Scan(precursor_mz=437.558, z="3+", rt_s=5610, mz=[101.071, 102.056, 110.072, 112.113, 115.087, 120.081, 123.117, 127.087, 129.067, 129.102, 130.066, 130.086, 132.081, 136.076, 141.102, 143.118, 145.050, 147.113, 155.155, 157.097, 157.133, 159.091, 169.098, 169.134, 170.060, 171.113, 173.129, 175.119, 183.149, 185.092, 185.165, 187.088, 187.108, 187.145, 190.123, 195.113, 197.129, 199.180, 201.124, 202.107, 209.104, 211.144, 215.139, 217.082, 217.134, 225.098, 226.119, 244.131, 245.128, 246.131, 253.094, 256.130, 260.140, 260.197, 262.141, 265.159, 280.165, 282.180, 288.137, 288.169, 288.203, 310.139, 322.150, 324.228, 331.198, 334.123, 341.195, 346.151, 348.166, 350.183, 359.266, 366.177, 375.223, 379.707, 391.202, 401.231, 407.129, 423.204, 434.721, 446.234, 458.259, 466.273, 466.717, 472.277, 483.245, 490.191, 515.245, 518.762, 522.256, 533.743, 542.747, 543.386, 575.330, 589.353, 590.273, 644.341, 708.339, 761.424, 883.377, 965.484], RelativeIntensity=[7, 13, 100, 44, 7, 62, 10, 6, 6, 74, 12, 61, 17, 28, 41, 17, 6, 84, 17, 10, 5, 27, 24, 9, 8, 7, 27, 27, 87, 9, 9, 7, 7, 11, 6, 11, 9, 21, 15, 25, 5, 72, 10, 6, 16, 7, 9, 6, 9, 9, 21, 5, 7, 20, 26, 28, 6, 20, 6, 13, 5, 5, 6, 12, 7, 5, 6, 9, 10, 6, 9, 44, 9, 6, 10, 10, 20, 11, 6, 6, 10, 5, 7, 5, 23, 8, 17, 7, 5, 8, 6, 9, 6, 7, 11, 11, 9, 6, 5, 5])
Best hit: (+26)-LAAPSHWM(ox)LDK
Posterior probability: 85%
Competing matches: -
Cleavages seen: 9 of 10
Species: Caenorhabditis elegans
Fragment matches: 110.072: H immonium; 112.113: a1; 129.102: y1-18; 130.086: y1-17; 147.113: y1; 159.091: W immonium; 183.149: a2; 211.144: b2; 244.131: y2-18; 256.130: int(APS); 262.141: y2; 282.180: b3; 322.150: int(PSH); 375.223: y3; 391.202: y6-64^2+; 423.204: y6^2+; 434.721: y7-64^2+; 458.259: y4-64; 466.273: b5; 466.717: y7^2+; 483.245: y8-64^2+; 515.245: y8^2+; 522.256: y4; 644.341: y5-64; 708.339: y5; 965.484: y8-64

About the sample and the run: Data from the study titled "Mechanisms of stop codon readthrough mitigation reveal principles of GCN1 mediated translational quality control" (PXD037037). The study covers Caenorhabditis elegans and Homo sapiens. The enzyme used for digestion was trypsin. These are HCD spectra acquired on Q Exactive HF.